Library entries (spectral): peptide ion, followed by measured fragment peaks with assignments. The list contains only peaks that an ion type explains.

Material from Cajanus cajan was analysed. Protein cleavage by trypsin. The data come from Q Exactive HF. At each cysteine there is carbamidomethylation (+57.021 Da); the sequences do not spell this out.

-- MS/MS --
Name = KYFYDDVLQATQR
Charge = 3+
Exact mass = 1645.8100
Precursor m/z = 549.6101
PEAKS
136.076 Th / 27 imm Y
158.092 Th / 6 y1-NH3
175.119 Th / 42 y1
230.114 Th / 5 int TQ
242.150 Th / 6 int LQ
283.143 Th / 14 int YF-CO
286.151 Th / 6 y2-NH3
293.159 Th / 12 y5-H2O++
303.177 Th / 7 y2
311.139 Th / 6 int YF
330.128 Th / 6 int DDV
394.124 Th / 13 int YDD
404.225 Th / 26 y3
421.223 Th / 4 b3-H2O
426.166 Th / 4 int FYD
439.234 Th / 11 b3
458.236 Th / 4 y4-NH3
475.262 Th / 83 y4
493.192 Th / 4 int YDDV
541.193 Th / 11 int FYDD
585.311 Th / 15 y5-H2O
586.292 Th / 41 y5-NH3
603.321 Th / 100 y5
716.403 Th / 37 y6
717.327 Th / 15 b5
814.338 Th / 4 b6-H2O
832.351 Th / 58 b6
903.426 Th / 19 a7
931.417 Th / 40 b7
1044.500 Th / 5 b8
ID confidence: 99%

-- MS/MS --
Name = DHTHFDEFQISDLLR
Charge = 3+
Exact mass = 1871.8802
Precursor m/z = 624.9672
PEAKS
175.119 Th / 36 y1
201.124 Th / 6 int IS
225.098 Th / 4 a2
239.114 Th / 11 int HT
253.093 Th / 12 b2
263.102 Th / 4 int FD
271.176 Th / 5 y2-NH3
276.134 Th / 4 int FQ
316.150 Th / 9 int ISD
336.129 Th / 3 b3-H2O
354.141 Th / 5 b3
377.151 Th / 38 b6++
392.145 Th / 4 int FDE
401.287 Th / 44 y3
413.739 Th / 3 y7-H2O++
432.667 Th / 4 b7-H2O++
441.672 Th / 28 b7++
463.205 Th / 5 a4
473.190 Th / 5 b4-H2O
491.199 Th / 12 b4
501.209 Th / 16 int THFD
515.208 Th / 5 b8++
516.314 Th / 16 y4
579.238 Th / 5 b9++
603.346 Th / 100 y5
610.271 Th / 4 a5
638.268 Th / 11 b5
716.430 Th / 73 y6
753.295 Th / 22 b6
826.477 Th / 4 y7-H2O
827.463 Th / 24 y7-NH3
844.490 Th / 15 y7
854.343 Th / 5 a7
864.326 Th / 12 b7-H2O
882.337 Th / 40 b7
1001.411 Th / 7 a8
1011.394 Th / 5 b8-H2O
1029.408 Th / 18 b8
1157.466 Th / 10 b9
ID confidence: 99%

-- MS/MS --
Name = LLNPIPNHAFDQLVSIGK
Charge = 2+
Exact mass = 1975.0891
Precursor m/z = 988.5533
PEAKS
130.086 Th / 10 y1-NH3
147.113 Th / 15 y1
183.150 Th / 37 int PI-CO
186.124 Th / 12 y2-H2O
199.181 Th / 44 a2
204.134 Th / 80 y2
211.144 Th / 14 int PI
212.103 Th / 19 int NP
227.175 Th / 51 b2
317.219 Th / 13 y3
325.186 Th / 54 int LNP
341.218 Th / 78 b3
404.249 Th / 59 y4
421.245 Th / 14 b4-NH3
438.272 Th / 43 b4
523.359 Th / 15 a5
551.358 Th / 12 b5
682.295 Th / 20 int PNHAFD
713.380 Th / 35 y13++
744.462 Th / 12 y7
1006.556 Th / 16 y9
1077.593 Th / 16 y10
1425.752 Th / 100 y13
ID confidence: 99%

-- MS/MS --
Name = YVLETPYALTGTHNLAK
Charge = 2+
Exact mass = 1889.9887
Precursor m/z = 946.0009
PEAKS
136.075 Th / 50 imm Y
147.113 Th / 3 y1
185.165 Th / 4 int VL-CO
213.159 Th / 4 int VL
215.138 Th / 4 int LT
233.128 Th / 5 int PY-CO
235.144 Th / 77 a2
243.134 Th / 36 int LE
261.123 Th / 11 int PY
263.139 Th / 74 b2
326.171 Th / 13 int LET-H2O
332.160 Th / 13 int PYA
344.181 Th / 24 int LET
376.222 Th / 18 b3
445.276 Th / 12 y4
505.265 Th / 6 b4
582.336 Th / 20 y5
643.348 Th / 11 y12++
683.378 Th / 5 y6
693.870 Th / 5 y13++
740.404 Th / 20 y7
841.452 Th / 30 y8
954.536 Th / 27 y9
1025.576 Th / 21 y10
1188.631 Th / 14 y11
1267.674 Th / 13 y12-H2O
1268.670 Th / 14 y12-NH3
1285.689 Th / 100 y12
1386.733 Th / 18 y13
1515.788 Th / 5 y14
1628.856 Th / 6 y15
ID confidence: 99%